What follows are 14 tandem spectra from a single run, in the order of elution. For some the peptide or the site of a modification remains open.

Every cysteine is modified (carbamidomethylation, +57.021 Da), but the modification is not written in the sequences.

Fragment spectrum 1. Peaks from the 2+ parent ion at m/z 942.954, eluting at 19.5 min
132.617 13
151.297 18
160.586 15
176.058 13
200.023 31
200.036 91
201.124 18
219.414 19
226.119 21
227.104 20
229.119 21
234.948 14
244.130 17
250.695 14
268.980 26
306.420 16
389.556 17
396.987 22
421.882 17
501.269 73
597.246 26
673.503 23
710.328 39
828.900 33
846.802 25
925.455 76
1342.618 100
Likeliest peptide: IDADKPTENSNAQPEQK
ID confidence: uncertain
Measured neutral mass: 1883.893 Da
Labelled peaks:
- a2, 201.124
- b2, 229.119
- y4, 501.269
- y15++, 828.900
- y12, 1342.618

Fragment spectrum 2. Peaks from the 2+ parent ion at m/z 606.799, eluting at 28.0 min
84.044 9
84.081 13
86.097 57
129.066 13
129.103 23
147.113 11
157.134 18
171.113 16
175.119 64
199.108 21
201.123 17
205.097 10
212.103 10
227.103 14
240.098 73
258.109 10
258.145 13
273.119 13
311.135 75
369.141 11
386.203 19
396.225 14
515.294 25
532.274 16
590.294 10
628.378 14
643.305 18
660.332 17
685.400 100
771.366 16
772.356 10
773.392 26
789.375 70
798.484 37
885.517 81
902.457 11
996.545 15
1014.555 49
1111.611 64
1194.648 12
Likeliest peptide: (pyro)-QQAIEQEQQK
ID confidence: secure
Elemental formula: C50H81N15O20
Cleavages seen: 6 of 9
From protein: Helix-turn-helix domain-containing protein (FUT82_01315, A0AAE6IRB6)
Measured neutral mass: 1211.583 Da
Labelled peaks:
- a1, 84.044
- Imm-K-NH3, 84.081
- Imm-L/I, 86.097
- y1-H2O, 129.103
- y1, 147.113
- a2, 212.103
- b2, 240.098
- y2-NH3, 258.145
- b3, 311.135
- y3-NH3, 386.203
- y4, 532.274
- y5-NH3, 643.305
- y5, 660.332
- y6-H2O, 771.366
- y6, 789.375
- y7, 902.457
Likely co-fragmented peptide: TPESLGIKPDR (2+, m/z 606.83): y1 175.119, b2 199.108, y4 515.294, y5 628.378, y6 685.400, y7 798.484, y8 885.517, y9 1014.555, y10 1111.611

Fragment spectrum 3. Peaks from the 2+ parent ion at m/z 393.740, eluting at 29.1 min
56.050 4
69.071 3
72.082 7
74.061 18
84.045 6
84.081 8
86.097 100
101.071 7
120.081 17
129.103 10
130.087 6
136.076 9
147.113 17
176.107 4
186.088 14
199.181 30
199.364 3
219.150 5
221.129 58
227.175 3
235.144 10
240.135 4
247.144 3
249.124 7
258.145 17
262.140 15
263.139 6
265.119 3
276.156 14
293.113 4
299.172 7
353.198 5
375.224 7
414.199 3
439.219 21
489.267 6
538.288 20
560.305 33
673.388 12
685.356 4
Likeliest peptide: IIANLDK
ID confidence: favoured
Could also be: LIANLDK (outside chance)
I/L variants: identical fragment masses.
Measured neutral mass: 785.465 Da
Labelled peaks for the leading candidate:
- Imm-K-NH3, 84.081
- Imm-L/I, 86.097
- y1-H2O, 129.103
- y1-NH3, 130.087
- y1, 147.113
- internal AN, 186.088
- a2, 199.181
- b2, 227.175
- y2, 262.140
- internal IAN, 299.172
- y3, 375.224
- internal ANLD, 414.199
- y4, 489.267
- y5, 560.305
- y6, 673.388

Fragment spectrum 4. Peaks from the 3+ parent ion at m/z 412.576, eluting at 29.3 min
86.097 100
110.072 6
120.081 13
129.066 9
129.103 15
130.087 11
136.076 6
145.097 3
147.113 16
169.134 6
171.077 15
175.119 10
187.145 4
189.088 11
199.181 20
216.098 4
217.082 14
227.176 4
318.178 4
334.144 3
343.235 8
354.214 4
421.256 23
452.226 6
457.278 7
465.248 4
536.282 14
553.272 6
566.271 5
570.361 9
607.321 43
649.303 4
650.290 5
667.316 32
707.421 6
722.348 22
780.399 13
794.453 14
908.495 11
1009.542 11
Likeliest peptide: ILTNSHLNPVK
ID confidence: secure
Elemental formula: C55H94N16O16
Cleavages seen: 8 of 10
Measured neutral mass: 1234.706 Da
Labelled peaks:
- Imm-L/I, 86.097
- Imm-H, 110.072
- y1-H2O, 129.103
- y1-NH3, 130.087
- y1, 147.113
- a2, 199.181
- internal TN, 216.098
- b2, 227.176
- y3, 343.235
- y6++, 354.214
- internal NSHL, 452.226
- y4, 457.278
- y5, 570.361
- y6, 707.421
- y7, 794.453
- y8, 908.495
- y9, 1009.542
Likely co-fragmented peptide: TDADFVR (2+, m/z 412.20): y1 175.119, b2 217.082, y3 421.256, y4 536.282, y5 607.321, y6 722.348

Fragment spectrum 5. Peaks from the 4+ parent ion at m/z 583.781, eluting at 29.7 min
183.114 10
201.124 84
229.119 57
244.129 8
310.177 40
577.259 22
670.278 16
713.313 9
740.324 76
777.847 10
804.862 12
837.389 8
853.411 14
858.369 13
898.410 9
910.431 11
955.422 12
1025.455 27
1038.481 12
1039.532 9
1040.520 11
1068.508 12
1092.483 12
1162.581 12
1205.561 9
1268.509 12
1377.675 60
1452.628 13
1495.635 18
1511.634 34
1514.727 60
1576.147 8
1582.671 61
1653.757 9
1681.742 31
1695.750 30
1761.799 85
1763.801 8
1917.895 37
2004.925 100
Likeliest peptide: VEVSGVSCHGSAPERGDNAIYK
ID confidence: probable
Elemental formula: C97H154N30O35S
Cleavages seen: 8 of 21
From protein: Putative peptidase (ygeY, A0A0B7GUD4)
Measured neutral mass: 2331.095 Da
Labelled peaks:
- a2, 201.124
- b2, 229.119
- internal VSG, 244.129
- y2, 310.177
- b9, 955.422
- y10, 1162.581
- y13, 1377.675
- y14, 1514.727
- y16, 1761.799
- y18, 1917.895
- y19, 2004.925

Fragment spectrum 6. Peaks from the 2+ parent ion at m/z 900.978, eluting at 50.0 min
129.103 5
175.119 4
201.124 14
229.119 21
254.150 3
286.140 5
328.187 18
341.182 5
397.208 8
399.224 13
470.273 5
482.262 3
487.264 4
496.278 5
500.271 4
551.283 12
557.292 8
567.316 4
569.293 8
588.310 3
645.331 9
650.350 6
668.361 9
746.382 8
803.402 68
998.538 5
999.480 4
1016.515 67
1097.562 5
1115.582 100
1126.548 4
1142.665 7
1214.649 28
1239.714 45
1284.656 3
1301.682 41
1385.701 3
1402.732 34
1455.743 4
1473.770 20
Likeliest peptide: DIVATSVVNVGTGTSGPAR
ID confidence: secure
Elemental formula: C75H129N23O28
Cleavages seen: 13 of 18
From protein: 2-hydroxyglutaryl-CoA dehydratase (FUT82_03395, A0AAE6IWD6)
Measured neutral mass: 1799.941 Da
Labelled peaks:
- y1, 175.119
- a2, 201.124
- b2, 229.119
- b3, 328.187
- b4, 399.224
- b5-H2O, 482.262
- y5, 487.264
- b5, 500.271
- b6-H2O, 569.293
- y6, 588.310
- y7, 645.331
- b7-H2O, 668.361
- y8, 746.382
- y9, 803.402
- y11-NH3, 999.480
- y11, 1016.515
- y12-H2O, 1097.562
- y12, 1115.582
- y13, 1214.649
- y14-NH3, 1284.656
- y14, 1301.682
- y15-NH3, 1385.701
- y15, 1402.732
- y16, 1473.770

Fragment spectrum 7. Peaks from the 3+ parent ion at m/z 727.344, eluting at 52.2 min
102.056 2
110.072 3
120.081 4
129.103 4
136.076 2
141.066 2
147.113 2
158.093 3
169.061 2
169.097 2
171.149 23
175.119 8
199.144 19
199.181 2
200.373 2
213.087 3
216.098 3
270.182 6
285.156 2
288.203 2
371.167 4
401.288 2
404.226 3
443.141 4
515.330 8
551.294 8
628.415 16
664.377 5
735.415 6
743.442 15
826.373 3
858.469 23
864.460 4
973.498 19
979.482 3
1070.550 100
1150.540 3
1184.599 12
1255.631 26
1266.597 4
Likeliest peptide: VTNDSVAANEAEDEALFQTR
ID confidence: probable
Elemental formula: C90H142N26O37
Cleavages seen: 7 of 19
From protein: Fe-S cluster assembly protein SufB (sufB, A0A0B7GT40)
Measured neutral mass: 2179.010 Da
Labelled peaks:
- Imm-E, 102.056
- Imm-F, 120.081
- y1-NH3, 158.093
- y1, 175.119
- y3, 404.226
- y4, 551.294
- y5, 664.377
- y6, 735.415
- y7, 864.460
- y8, 979.482
Likely co-fragmented peptide: VVANPDDDINLLR (2+, m/z 727.39): b2 199.144, b3 270.182, y2 288.203, y3 401.288, y4 515.330, y5 628.415, y6 743.442, y7 858.469, y8 973.498, y9 1070.550, y10 1184.599, y11 1255.631

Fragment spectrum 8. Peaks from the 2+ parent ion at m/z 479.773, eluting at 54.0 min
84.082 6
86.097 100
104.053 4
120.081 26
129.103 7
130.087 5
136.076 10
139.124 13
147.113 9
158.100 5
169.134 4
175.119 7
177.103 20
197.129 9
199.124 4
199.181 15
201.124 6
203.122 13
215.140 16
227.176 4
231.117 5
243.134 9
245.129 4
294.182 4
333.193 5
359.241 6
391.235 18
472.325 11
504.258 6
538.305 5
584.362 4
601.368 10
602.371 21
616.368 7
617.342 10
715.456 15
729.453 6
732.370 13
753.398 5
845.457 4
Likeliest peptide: ILDIGNWK
ID confidence: secure
Elemental formula: C45H71N11O12
Cleavages seen: 6 of 7
From protein: Chromate transport protein (FUT82_13925, A0A0B7GYI3)
Measured neutral mass: 957.531 Da
Labelled peaks:
- Imm-K-NH3, 84.082
- Imm-L/I, 86.097
- y1-H2O, 129.103
- y1-NH3, 130.087
- y1, 147.113
- a2, 199.181
- b2, 227.176
- y2, 333.193
- y4, 504.258
- y5, 617.342
- y6, 732.370
- y7, 845.457

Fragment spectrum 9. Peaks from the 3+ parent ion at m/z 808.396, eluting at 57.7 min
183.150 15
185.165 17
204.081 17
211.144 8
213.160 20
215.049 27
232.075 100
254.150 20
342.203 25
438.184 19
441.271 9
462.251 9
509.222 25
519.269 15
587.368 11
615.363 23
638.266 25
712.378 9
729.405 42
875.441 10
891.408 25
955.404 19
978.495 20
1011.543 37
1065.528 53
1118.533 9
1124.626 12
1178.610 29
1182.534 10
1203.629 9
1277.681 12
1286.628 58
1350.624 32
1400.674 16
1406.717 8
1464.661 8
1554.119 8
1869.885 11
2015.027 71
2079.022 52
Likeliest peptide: ACIPLGPLHNPANIM(ox)GIEACMK
ID confidence: probable
Elemental formula: C103H171N29O30S4
Cleavages seen: 9 of 21
From protein: Acetate kinase (ackA, A0A0B7H073)
Measured neutral mass: 2422.166 Da
Labelled peaks:
- a2, 204.081
- b2, 232.075
- y3, 438.184
- y4, 509.222
- internal PLGPLH, 615.363
- y5, 638.266
- y8-CH4SO, 891.408
- y8, 955.404
- y10-CH4SO, 1118.533
- y10, 1182.534
- y12-CH4SO, 1286.628
- y12, 1350.624
- y13-CH4SO, 1400.674
- y13, 1464.661
- y19-CH4SO, 2015.027
- y19, 2079.022

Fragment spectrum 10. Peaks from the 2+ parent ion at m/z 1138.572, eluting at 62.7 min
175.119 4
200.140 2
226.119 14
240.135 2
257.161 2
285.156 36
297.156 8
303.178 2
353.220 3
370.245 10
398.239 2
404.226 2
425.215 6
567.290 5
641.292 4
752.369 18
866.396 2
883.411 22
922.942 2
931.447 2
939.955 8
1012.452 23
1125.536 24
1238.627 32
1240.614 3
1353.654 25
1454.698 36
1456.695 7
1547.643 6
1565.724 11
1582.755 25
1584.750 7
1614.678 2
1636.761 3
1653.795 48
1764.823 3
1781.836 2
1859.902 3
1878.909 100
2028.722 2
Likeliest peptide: IGNLPQAQTDLLEMGQYTQR
ID confidence: secure
Elemental formula: C97H158N28O33S
Cleavages seen: 16 of 19
From protein: Cell division protein ZapA (FUT82_02835, A0A0B7GXB3)
Measured neutral mass: 2275.129 Da
Labelled peaks:
- y1, 175.119
- internal PQ, 226.119
- a3, 257.161
- b3, 285.156
- internal PQA, 297.156
- y2, 303.178
- a4, 370.245
- b4, 398.239
- y3, 404.226
- internal PQAQ, 425.215
- y4, 567.290
- internal PQAQTD, 641.292
- y6, 752.369
- y7, 883.411
- y16-NH3++, 931.447
- y16++, 939.955
- y8, 1012.452
- y9, 1125.536
- y10, 1238.627
- y11, 1353.654
- y12, 1454.698
- y13-NH3, 1565.724
- y13, 1582.755
- y14-NH3, 1636.761
- y14, 1653.795
- y15-NH3, 1764.823
- y15, 1781.836
- y16, 1878.909

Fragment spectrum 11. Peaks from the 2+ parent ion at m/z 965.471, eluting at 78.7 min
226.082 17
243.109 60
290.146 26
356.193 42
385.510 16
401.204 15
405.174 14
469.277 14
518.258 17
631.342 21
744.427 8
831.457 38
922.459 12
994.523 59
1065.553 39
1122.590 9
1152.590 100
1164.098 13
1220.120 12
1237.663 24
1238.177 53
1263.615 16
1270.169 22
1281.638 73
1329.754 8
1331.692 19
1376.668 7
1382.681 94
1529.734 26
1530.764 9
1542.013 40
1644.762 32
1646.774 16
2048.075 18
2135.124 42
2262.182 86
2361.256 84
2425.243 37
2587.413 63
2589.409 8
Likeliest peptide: TALDFTESAYSILLDDR
ID confidence: probable
Elemental formula: C85H132N20O31
Cleavages seen: 13 of 16
From protein: HEAT repeat domain-containing protein (FUT82_07410, A0A0B7GYE4)
Measured neutral mass: 1928.927 Da
Labelled peaks:
- y2, 290.146
- b4, 401.204
- y3, 405.174
- y4, 518.258
- y5, 631.342
- y6, 744.427
- y7, 831.457
- y8, 994.523
- y9, 1065.553
- y10, 1152.590
- y11-H2O, 1263.615
- y11, 1281.638
- y12, 1382.681
- y14, 1644.762

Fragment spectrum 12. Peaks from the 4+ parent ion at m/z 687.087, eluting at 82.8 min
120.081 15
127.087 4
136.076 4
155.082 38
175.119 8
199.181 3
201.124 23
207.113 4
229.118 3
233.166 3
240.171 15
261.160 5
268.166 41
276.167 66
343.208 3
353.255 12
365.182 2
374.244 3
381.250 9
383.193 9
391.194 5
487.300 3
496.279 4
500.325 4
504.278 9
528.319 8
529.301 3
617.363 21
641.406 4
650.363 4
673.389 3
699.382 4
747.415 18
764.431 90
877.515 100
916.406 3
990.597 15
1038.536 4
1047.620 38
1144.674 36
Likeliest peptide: QILEDAMDFALGGTGSTGSFPYGAALR
ID confidence: uncertain
Measured neutral mass: 2744.319 Da
Labelled peaks:
- Imm-F, 120.081
- Imm-Y, 136.076
- y1, 175.119
- y5, 487.300
- y6, 650.363
- y7, 747.415
- b8, 916.406
- y10, 1038.536
Likely co-fragmented peptide: DLPGIIFIIDTR (2+, m/z 686.90): b2 229.118, y2 276.167, b4 383.193, y3 391.194, b5 496.279, y4 504.278, y5 617.363, y6 764.431, y7 877.515, y8 990.597, y9 1047.620, y10 1144.674

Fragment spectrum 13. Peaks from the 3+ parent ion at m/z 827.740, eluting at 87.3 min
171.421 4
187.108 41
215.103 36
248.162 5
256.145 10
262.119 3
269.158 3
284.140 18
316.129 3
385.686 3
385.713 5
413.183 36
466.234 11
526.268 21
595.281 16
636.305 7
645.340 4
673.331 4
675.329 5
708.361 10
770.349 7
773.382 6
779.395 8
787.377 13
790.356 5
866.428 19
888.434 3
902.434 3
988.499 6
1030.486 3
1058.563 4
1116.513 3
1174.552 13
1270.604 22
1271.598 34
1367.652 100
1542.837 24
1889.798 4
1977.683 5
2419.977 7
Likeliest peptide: DVLPWELFNPPGSYSAIESMTK
ID confidence: probable
Elemental formula: C114H169N25O35S
Cleavages seen: 10 of 21
Measured neutral mass: 2480.198 Da
Labelled peaks:
- a2, 187.108
- b2, 215.103
- y2, 248.162
- internal PW-CO, 256.145
- internal FN, 262.119
- internal PW, 284.140
- internal WE, 316.129
- internal PWE, 413.183
- y4, 466.234
- internal LPWE, 526.268
- y5, 595.281
- internal PWELF, 673.331
- y13-H2O++, 675.329
- y6, 708.361
- y7, 779.395
- internal PWELFN, 787.377
- y8, 866.428
- y10, 1116.513
- y12, 1270.604
- y12 iso1, 1271.598
- y13, 1367.652

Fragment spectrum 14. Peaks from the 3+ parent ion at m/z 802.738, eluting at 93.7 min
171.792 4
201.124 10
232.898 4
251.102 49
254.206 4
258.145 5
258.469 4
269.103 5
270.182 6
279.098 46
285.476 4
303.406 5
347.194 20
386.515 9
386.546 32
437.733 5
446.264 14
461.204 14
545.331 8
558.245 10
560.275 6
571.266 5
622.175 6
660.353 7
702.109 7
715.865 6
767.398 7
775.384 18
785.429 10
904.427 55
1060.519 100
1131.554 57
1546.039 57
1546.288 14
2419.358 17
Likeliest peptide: DYVTVEGELGVLAGVEDDVVAEK
ID confidence: probable
Elemental formula: C105H168N24O40
Cleavages seen: 9 of 22
From protein: Class II fructose-1,6-bisphosphate aldolase (fba, A0A0B7GVL6)
Measured neutral mass: 2405.192 Da
Labelled peaks:
- internal VT, 201.124
- a2, 251.102
- y2-H2O, 258.145
- internal LGV, 270.182
- b2, 279.098
- y3, 347.194
- y4, 446.264
- b4-H2O, 461.204
- y5, 545.331
- b5-H2O, 560.275
- y6, 660.353
- y7, 775.384
- y8, 904.427
- y10, 1060.519
- y11, 1131.554

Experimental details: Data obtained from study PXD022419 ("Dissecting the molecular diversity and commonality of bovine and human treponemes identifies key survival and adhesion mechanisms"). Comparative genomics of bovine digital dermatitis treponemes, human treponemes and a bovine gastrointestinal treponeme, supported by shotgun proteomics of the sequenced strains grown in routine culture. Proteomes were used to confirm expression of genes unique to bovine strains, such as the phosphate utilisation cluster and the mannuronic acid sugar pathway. The sample: organism: Treponema phagedenis; material: cell pellet. Proteins were subjected to digestion with trypsin. Which instrument? Q Exactive.